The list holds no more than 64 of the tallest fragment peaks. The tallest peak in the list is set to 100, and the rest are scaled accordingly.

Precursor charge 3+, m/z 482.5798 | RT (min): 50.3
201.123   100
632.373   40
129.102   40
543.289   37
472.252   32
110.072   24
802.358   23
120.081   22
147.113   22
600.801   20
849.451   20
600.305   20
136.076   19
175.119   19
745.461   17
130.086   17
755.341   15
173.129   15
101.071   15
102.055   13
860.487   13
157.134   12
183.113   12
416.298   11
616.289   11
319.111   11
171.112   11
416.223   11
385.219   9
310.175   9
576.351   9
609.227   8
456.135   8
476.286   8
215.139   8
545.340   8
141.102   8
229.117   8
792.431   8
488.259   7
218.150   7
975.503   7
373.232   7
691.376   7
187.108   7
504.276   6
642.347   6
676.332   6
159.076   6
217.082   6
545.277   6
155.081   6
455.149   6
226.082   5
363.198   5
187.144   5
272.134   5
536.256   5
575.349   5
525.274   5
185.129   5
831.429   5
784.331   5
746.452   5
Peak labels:
m/z 147.113: y1
m/z 416.298: y3
m/z 545.340: y4
m/z 632.373: y5
m/z 745.461: y6
m/z 373.232: y6(2+)
m/z 860.487: y7
m/z 975.503: y8
m/z 488.259: y8(2+)
m/z 545.277: y9(2+)
m/z 229.117: b2
m/z 129.102: y1-H2O
m/z 130.086: y1-NH3
m/z 600.305: y10-H2O(2+)
m/z 600.801: y10-NH3(2+)
m/z 201.123: a2
m/z 101.071: imm Q
m/z 102.055: imm E
Peptide: DLQNN(+0.98)DISELRK - 0.95
Mods: deamidation on N5 | Molecular formula: C59H100N18O24 | Precursor mass error: +1.2 ppm | Species: Homo sapiens | Order not shown by the fragments: D1-L2, L10-R11

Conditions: The sample is from Homo sapiens. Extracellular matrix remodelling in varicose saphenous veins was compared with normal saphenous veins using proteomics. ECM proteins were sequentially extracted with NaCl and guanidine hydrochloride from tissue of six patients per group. Recorded for this sample: material: saphenous vein tissue; clinical group: normal saphenous vein; extract: 4 M guanidine hydrochloride extract. Spectra were acquired by HCD fragmentation.